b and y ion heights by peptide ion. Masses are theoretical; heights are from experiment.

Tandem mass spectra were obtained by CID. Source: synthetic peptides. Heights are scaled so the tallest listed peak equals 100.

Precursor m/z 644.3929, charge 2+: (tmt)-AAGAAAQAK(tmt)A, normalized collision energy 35
m=599.869 i=100 b9++; m=571.340 i=76 b5; m=717.446 i=52 y5; m=500.303 i=51 b4; m=987.578 i=51 y9; m=916.541 i=50 y8; m=788.483 i=49 y6; m=518.350 i=42 y3; m=770.436 i=40 b7; m=429.266 i=38 b3;
m=301.207 i=36 b1; m=372.244 i=30 b2; m=447.313 i=30 y2; m=841.473 i=25 b8; m=859.520 i=23 y7; m=430.264 i=9 y7++; m=458.774 i=7 y8++; m=646.409 i=3 y4; m=359.226 i=2 y5++; m=394.745 i=1 y6++

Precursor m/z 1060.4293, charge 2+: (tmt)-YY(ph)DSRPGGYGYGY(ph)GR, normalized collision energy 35
m=751.290 i=100 b3; m=1369.568 i=75 y12; m=972.361 i=60 y8; m=994.423 i=36 b5; m=752.276 i=31 y6; m=1126.435 i=23 y10; m=1029.383 i=21 y9; m=973.373 i=11 b14++; m=915.340 i=7 y7; m=636.263 i=6 b2;
m=1588.667 i=6 b11; m=393.234 i=5 b1; m=1368.582 i=5 b9; m=1205.519 i=4 b8; m=1282.536 i=4 y11; m=574.752 i=3 b7++; m=1148.498 i=3 b7; m=1727.625 i=3 y14; m=532.192 i=2 y4; m=695.255 i=2 y5;
m=838.322 i=2 b4; m=864.316 i=2 y14++; m=944.863 i=2 b13++; m=1425.604 i=2 b10; m=1484.595 i=2 y13; m=515.195 i=1 y9++; m=684.795 i=1 b9++; m=794.837 i=1 b11++; m=823.348 i=1 b12++; m=1645.689 i=1 b12;
m=1945.740 i=1 b14

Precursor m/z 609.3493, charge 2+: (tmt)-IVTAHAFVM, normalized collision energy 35
m=534.824 i=100 b8++; m=485.290 i=92 b7++; m=411.755 i=55 b6++; m=376.237 i=19 b5++; m=751.466 i=6 b5; m=822.503 i=5 b6; m=614.407 i=4 b4; m=543.370 i=3 b3; m=249.127 i=1 y2; m=969.572 i=1 b7

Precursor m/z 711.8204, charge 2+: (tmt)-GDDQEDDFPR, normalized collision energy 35
m=1004.401 i=100 b7; m=419.240 i=78 y3; m=889.374 i=72 b6; m=517.246 i=52 b3; m=534.267 i=43 y4; m=906.395 i=27 y7; m=402.219 i=17 b2; m=1151.469 i=14 b8; m=1021.422 i=12 y8; m=774.347 i=9 b5;
m=649.294 i=8 y5; m=272.172 i=4 y2; m=645.304 i=4 b4; m=287.192 i=2 b1; m=1248.522 i=2 b9; m=778.337 i=1 y6

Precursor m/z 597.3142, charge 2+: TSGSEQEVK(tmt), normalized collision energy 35
m=376.276 i=100 y1; m=475.344 i=66 y2; m=732.445 i=43 y4; m=818.353 i=33 b8; m=604.387 i=31 y3; m=719.284 i=20 b7; m=503.274 i=17 y7++; m=590.242 i=14 b6; m=861.488 i=13 y5; m=462.183 i=10 b5;
m=474.764 i=9 y6++; m=1005.541 i=6 y7; m=546.790 i=5 y8++; m=948.520 i=5 y6; m=366.726 i=3 y4++; m=189.087 i=2 b2; m=333.140 i=2 b4; m=431.248 i=2 y5++

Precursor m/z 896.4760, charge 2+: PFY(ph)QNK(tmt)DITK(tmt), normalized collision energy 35
m=847.950 i=100 y9++; m=590.407 i=6 y3; m=376.276 i=5 y1; m=1202.544 i=5 b7; m=774.415 i=3 y8++; m=477.323 i=2 y2; m=705.434 i=2 y4; m=1062.692 i=1 y5; m=1087.517 i=1 b6; m=1315.629 i=1 b8;
m=1416.676 i=1 b9

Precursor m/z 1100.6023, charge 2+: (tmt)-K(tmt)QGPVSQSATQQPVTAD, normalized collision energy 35
m=849.981 i=100 b12++; m=948.041 i=45 b14++; m=998.565 i=29 b15++; m=1698.954 i=27 b12; m=1034.084 i=19 b16++; m=785.951 i=16 b11++; m=1570.895 i=14 b11; m=502.251 i=10 y5; m=968.629 i=9 b5; m=1183.720 i=9 b7;
m=1341.789 i=9 b9; m=1442.837 i=7 b10; m=721.922 i=6 b10++; m=772.508 i=5 b3; m=898.507 i=5 b13++; m=1055.661 i=5 b6; m=1270.752 i=5 b8; m=587.428 i=4 b1; m=635.880 i=4 b8++; m=715.487 i=4 b2;
m=671.398 i=3 b9++; m=630.309 i=2 y6; m=1485.718 i=2 y15; m=758.368 i=1 y7; m=1017.485 i=1 y10

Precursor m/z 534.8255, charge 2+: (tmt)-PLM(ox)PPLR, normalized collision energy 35
m=587.342 i=100 b3; m=482.309 i=64 y4; m=894.532 i=40 b6; m=440.307 i=34 b2; m=175.119 i=30 y1; m=629.344 i=9 y5; m=327.223 i=6 b1; m=742.428 i=6 y6; m=385.256 i=4 y3; m=684.395 i=4 b4;
m=315.176 i=2 y5++; m=241.658 i=1 y4++

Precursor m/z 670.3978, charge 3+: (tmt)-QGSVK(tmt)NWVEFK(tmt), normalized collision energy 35
m=826.482 i=100 y10++; m=652.387 i=79 y3; m=629.869 i=73 b7++; m=536.829 i=67 b6++; m=523.344 i=64 y2; m=743.925 i=55 b9++; m=679.403 i=45 b8++; m=751.455 i=42 y4; m=479.808 i=27 b5++; m=817.459 i=27 b10++;
m=376.276 i=24 y1; m=704.921 i=21 y7++; m=358.229 i=18 b1; m=937.534 i=15 y5; m=1051.577 i=15 y6; m=502.282 i=12 b3; m=601.351 i=12 b4; m=754.456 i=12 y8++; m=797.971 i=12 y9++; m=415.250 i=3 b2;
m=1072.651 i=3 b6; m=1357.799 i=3 b8

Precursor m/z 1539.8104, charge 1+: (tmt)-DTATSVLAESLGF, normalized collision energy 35
m=1117.594 i=100 b9; m=917.514 i=81 b7; m=988.551 i=65 b8; m=1204.626 i=57 b10; m=1374.731 i=57 b12; m=804.430 i=51 b6; m=705.362 i=30 b5; m=1317.710 i=17 b11; m=618.330 i=11 b4; m=517.282 i=7 b3;
m=446.245 i=2 b2

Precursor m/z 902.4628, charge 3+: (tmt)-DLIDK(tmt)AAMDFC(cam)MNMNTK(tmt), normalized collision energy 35
m=716.400 i=100 b9++; m=1274.589 i=72 y8; m=869.949 i=47 b11++; m=1010.498 i=44 y13++; m=686.392 i=33 b4; m=992.491 i=25 b13++; m=591.366 i=19 y3; m=593.366 i=17 b7++; m=836.450 i=17 y5; m=1181.096 i=15 y16++;
m=658.886 i=14 b8++; m=1058.011 i=14 b14++; m=376.276 i=13 y1; m=557.847 i=13 b6++; m=967.490 i=12 y6; m=789.934 i=10 b10++; m=935.469 i=10 b12++; m=1068.012 i=9 y14++; m=1114.687 i=9 b6; m=1127.521 i=9 y7;
m=345.197 i=8 b1; m=477.323 i=8 y2; m=722.407 i=8 y4; m=458.281 i=7 b2; m=522.329 i=7 b5++; m=1165.556 i=7 b16++; m=1389.616 i=6 y9; m=571.365 i=5 b3; m=1431.792 i=4 b9; m=1043.650 i=3 b5;
m=1124.554 i=3 y15++; m=1185.724 i=3 b7; m=1591.694 i=3 y11; m=1316.765 i=2 b8; m=1520.657 i=2 y10; m=1662.731 i=2 y12; m=760.832 i=1 y10++; m=831.869 i=1 y12++

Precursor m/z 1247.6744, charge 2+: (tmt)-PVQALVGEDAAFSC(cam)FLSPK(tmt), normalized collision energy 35
m=1138.631 i=100 b9; m=738.471 i=95 b5; m=473.328 i=90 y2; m=837.540 i=87 b6; m=1657.809 i=76 y13; m=1356.718 i=72 y10; m=625.387 i=55 b4; m=1214.644 i=44 y8; m=1280.705 i=43 b11; m=554.350 i=40 b3;
m=1067.576 i=40 y7; m=560.361 i=38 y3; m=1023.604 i=34 b8; m=1427.773 i=33 b12; m=1209.668 i=30 b10; m=1471.745 i=30 y11; m=1934.988 i=28 b16; m=1756.878 i=24 y14; m=1285.681 i=23 y9; m=894.561 i=19 b7;
m=376.276 i=18 y1; m=980.544 i=18 y6; m=820.513 i=15 y5; m=426.291 i=14 b2; m=673.445 i=14 y4; m=1821.904 i=14 b15; m=1869.962 i=14 y15; m=1514.805 i=11 b13; m=1600.788 i=11 y12; m=1940.999 i=9 y16;
m=1674.836 i=6 b14; m=1084.567 i=4 y18++; m=935.485 i=3 y15++; m=1035.032 i=3 y17++; m=643.344 i=2 y9++; m=736.376 i=2 y11++; m=829.408 i=2 y13++; m=878.943 i=2 y14++

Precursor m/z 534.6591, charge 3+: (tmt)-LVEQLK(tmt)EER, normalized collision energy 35
m=649.908 i=100 b7++; m=714.429 i=94 b8++; m=304.162 i=62 y2; m=585.387 i=35 b6++; m=516.306 i=28 y6++; m=571.365 i=23 b3; m=630.361 i=15 y8++; m=175.119 i=14 y1; m=343.254 i=9 b1; m=442.323 i=9 b2;
m=699.424 i=6 b4; m=580.827 i=4 y7++; m=395.735 i=3 y4++; m=452.277 i=3 y5++; m=812.508 i=3 b5